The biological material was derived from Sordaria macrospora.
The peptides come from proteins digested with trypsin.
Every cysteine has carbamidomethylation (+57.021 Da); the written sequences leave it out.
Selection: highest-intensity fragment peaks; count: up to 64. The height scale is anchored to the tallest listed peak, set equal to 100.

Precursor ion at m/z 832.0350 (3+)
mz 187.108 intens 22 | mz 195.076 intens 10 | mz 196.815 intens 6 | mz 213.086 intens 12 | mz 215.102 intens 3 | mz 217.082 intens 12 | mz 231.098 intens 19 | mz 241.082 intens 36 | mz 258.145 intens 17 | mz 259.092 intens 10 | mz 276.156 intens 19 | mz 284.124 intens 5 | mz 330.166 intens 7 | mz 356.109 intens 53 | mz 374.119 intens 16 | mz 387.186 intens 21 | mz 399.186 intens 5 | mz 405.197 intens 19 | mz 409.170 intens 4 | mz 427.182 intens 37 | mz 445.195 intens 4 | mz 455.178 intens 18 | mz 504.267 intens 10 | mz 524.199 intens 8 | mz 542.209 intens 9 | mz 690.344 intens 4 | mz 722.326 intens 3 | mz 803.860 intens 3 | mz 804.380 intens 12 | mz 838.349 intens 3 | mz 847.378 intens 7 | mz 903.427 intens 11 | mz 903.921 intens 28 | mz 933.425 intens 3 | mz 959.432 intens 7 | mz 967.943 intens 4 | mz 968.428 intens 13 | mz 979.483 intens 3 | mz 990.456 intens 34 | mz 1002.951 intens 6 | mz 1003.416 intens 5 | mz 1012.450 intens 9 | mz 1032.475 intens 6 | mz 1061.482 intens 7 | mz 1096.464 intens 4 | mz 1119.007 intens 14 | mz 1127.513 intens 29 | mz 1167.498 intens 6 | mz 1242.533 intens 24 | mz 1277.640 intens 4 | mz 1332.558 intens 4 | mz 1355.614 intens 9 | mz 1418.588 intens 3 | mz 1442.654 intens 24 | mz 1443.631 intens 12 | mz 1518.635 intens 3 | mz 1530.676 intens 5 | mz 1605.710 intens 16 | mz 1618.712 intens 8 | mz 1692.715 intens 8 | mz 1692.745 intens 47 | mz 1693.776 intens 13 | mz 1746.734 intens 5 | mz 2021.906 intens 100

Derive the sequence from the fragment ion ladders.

The uncharged mass of the precursor at m/z 832.0350 (3+) is 2493.083 Da.

The y ions, taken from the C-terminus, build up from water plus a proton (19.018):
y2 276.156: +257.138 = maybe E + K, or R + T; order not shown
y3 405.197: +129.041 = E
y4 504.267: +99.070 = V
y5 690.344: +186.077 = W
y6 804.380: +114.036 = N
y7 933.425: +129.045 = E
y8 990.456: +57.031 = G
y9 1127.513: +137.057 = H
y10 1242.533: +115.020 = D
y11 1355.614: +113.081 = L/I
y12 1442.654: +87.040 = S
y13 1605.710: +163.056 = Y
y14 1692.745: +87.035 = S
y 2021.906: +329.161 = residues not identified by this step
MH+ exceeds the last y ion by 472.18, corresponding to residues not identified by this step

b ladder as read from the N-terminus, with a proton (1.007) as the base:
b2 259.092: +258.085 = a gap consistent with E + E
b3 374.119: +115.027 = D

Between the cleavages of b 374.119 and y 2021.906, by the precursor mass: 99.07 = V

Reading, N- to C-terminus: <gap 258.085>DV<gap 329.161>SYSLDHGENWVE<gap 257.138> (unresolved stretches are given as masses). Any L could be I.

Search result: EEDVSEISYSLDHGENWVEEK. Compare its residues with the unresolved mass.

The gap of 258.085 is EE, calculated 258.085.
The gap of 329.161 is SEI, calculated 329.159.
The gap of 257.138 is EK, calculated 257.138.
Total: 2493.082 Da calculated, 2493.083 Da from the precursor.

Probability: 99%
Fragment assignments:
2021.91	y17
356.11	b3-H2O
1692.75	y14
241.08	b2-H2O
990.46	y8
1127.51	y9
1242.53	y10
1442.65	y12
187.11	internal VS
387.19	y3-H2O
231.10	a2
405.20	y3
276.16	y2
455.18	b4-H2O
258.15	y2-H2O
374.12	b3
1605.71	y13
217.08	internal SE
804.38	y6
903.43	y15(2+)
259.09	b2
504.27	y4
1355.61	y11
542.21	b5-H2O
959.43	y16-NH3(2+)
330.17	internal SEI
1002.95	y17-NH3(2+)
690.34	y5
967.94	y16(2+)
933.43	y7
215.10	internal DV